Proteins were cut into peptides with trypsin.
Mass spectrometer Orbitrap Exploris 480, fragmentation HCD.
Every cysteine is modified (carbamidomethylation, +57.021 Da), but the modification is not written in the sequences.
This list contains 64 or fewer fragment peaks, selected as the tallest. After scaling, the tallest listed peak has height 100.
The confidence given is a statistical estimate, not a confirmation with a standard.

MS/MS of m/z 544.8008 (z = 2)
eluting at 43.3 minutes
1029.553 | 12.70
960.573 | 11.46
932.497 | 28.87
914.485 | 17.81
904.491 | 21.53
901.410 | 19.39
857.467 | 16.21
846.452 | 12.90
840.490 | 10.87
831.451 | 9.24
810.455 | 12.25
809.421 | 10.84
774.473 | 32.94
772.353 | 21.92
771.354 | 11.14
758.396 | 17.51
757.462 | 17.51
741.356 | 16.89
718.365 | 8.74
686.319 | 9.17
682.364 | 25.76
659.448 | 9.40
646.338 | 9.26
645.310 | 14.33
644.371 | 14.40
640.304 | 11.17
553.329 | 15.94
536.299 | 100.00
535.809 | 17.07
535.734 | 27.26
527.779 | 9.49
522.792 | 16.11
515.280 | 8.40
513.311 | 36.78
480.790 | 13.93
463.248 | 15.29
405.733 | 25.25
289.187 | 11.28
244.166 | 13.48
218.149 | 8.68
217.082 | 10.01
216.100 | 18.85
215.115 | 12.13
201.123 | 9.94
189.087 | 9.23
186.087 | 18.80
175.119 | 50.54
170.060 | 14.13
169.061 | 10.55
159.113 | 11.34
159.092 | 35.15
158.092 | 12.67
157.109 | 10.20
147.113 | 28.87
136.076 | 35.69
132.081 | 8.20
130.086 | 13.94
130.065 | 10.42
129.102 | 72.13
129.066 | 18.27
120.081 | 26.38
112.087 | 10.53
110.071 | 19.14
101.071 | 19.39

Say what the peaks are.
y1 +R = 175.119; y6 = 718.365; y7 +L = 831.451; y8 +T = 932.497; b5 = 645.310; b6 +L = 758.396; b7 +V = 857.467; b8 +G = 914.485; y1-H2O = 157.109; y1-NH3 = 158.092; y2-NH3 = 215.115; R-NH3 immonium = 112.087

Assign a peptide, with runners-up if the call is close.
- RTLCNLVGR | 99%

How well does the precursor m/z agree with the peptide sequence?
The theoretical value, m/z 544.8033, yields a relative error of -4.6 ppm.

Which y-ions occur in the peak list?
y1, y6, y7 and y8.